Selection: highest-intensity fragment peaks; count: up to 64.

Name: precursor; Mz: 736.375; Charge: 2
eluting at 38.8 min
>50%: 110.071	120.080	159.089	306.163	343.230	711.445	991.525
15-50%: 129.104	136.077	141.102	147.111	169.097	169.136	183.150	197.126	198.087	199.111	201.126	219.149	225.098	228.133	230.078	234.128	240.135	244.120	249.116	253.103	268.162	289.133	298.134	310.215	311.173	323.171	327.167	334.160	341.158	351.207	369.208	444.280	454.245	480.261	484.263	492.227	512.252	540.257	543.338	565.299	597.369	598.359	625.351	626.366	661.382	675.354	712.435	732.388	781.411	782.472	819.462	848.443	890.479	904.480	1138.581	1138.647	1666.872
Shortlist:
* WFFTASAFRNPK, probability 0.99
Formula: C72H98N18O16
Explained intensity: 23%
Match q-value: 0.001
Protein: Alpha-1-acid glycoprotein (ORM1, P25227)
Protein positions: 43-54
Species: Oryctolagus cuniculus
Stretches of unproven order: W1-F2, S6-A7, F8-P11
What each peak is:
147.111: y1
661.382: y5
819.462: y7
890.479: y8
991.525: y9
1138.581: y10
334.160: b2
306.163: a2
120.080: immonium F
159.089: immonium W

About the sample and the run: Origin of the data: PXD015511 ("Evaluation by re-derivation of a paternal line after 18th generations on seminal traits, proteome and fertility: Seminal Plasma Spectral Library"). The sample is from Oryctolagus cuniculus. Sample details: strain: paternal line R; material: seminal plasma; extract: 1D SDS-PAGE gel slices, in-gel trypsin digest. Digestion enzyme: trypsin. The peptides were measured on TripleTOF 5600.